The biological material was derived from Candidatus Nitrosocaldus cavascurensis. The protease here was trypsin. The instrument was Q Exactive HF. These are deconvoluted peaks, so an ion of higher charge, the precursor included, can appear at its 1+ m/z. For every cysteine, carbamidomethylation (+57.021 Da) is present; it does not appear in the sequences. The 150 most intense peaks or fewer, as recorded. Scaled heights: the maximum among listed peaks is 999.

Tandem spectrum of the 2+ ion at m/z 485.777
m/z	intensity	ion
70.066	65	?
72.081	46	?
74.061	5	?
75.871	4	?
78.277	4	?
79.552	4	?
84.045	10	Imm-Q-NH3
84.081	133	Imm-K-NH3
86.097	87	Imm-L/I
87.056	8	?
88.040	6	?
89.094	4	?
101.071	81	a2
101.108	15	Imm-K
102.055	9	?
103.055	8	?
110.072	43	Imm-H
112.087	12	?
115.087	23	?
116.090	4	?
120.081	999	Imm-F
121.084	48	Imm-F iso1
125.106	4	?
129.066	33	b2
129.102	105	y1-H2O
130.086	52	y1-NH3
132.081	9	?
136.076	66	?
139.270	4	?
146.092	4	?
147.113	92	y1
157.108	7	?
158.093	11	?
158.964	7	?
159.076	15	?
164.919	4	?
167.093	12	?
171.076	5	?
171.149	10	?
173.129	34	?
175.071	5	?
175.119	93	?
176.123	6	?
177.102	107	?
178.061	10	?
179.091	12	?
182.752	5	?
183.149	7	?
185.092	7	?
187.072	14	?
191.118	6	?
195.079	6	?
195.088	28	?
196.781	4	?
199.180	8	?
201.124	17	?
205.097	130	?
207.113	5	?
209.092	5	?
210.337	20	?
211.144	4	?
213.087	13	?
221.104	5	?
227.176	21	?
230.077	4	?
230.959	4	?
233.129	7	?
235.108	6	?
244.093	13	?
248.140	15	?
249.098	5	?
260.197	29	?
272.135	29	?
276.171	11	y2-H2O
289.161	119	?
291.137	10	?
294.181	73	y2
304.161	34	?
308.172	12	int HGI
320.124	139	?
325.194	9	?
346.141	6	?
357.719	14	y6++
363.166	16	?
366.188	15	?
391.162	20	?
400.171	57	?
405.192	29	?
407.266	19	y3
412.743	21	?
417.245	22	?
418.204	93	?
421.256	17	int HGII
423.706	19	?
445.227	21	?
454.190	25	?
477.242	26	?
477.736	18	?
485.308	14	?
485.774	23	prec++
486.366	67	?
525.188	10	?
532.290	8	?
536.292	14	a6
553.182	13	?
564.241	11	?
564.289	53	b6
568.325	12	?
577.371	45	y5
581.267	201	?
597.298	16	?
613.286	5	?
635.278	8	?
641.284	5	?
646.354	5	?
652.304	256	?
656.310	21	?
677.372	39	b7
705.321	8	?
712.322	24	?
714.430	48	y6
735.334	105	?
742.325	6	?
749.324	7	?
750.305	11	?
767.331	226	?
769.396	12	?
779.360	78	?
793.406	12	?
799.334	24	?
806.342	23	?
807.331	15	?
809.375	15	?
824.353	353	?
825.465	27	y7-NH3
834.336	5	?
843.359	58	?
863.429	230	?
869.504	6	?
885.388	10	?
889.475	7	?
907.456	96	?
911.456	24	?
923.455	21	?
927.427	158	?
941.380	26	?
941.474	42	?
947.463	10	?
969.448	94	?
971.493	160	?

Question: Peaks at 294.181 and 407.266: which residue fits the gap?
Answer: The interval measures 113.085 and matches leucine or isoleucine (L/I), residue mass 113.084.

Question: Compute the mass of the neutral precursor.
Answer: First m/z − 1.00728, then × 2: 969.539 Da.

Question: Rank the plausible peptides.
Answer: GAQHGIIFK
Confidence: firm, 99%

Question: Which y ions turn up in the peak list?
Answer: y1, y2, y3, y5 and y6.